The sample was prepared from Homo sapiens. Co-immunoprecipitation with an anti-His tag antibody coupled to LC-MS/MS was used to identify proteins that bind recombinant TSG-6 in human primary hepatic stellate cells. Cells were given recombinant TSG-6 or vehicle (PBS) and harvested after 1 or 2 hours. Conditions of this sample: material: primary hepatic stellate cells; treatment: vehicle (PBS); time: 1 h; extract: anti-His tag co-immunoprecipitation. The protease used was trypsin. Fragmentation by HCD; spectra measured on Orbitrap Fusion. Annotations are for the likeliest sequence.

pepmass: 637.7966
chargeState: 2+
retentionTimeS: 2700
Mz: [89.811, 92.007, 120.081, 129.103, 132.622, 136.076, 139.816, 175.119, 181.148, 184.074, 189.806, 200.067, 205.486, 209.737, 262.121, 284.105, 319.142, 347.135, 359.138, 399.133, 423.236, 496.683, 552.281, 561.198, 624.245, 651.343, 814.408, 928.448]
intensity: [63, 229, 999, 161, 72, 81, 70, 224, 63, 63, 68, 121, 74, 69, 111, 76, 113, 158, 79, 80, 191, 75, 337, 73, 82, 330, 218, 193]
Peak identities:
m/z 175.119: y1 +R
m/z 423.236: y3 +FT
m/z 552.281: y4 +E
m/z 651.343: y5 +V
m/z 814.408: y6 +Y
m/z 928.448: y7 +N
m/z 200.067: b2 +(fo)-GN
m/z 347.135: b3 +F
m/z 624.245: b5 +NY
m/z 319.142: a3
m/z 262.121: int NF
m/z 120.081: F immonium
m/z 136.076: Y immonium
Interpretation: (fo)-GNFNYVEFTR - probable
Formula: C58H79N15O18
Calculated mass: 1273.5728 Da
Precursor error: +4.6 ppm
Share of listed intensity explained: 71%
Protein: Myosin regulatory light polypeptide 9 (MYL9, P24844)
Residues: 152-161
Stretches of unproven order: G1-N2, F8-T9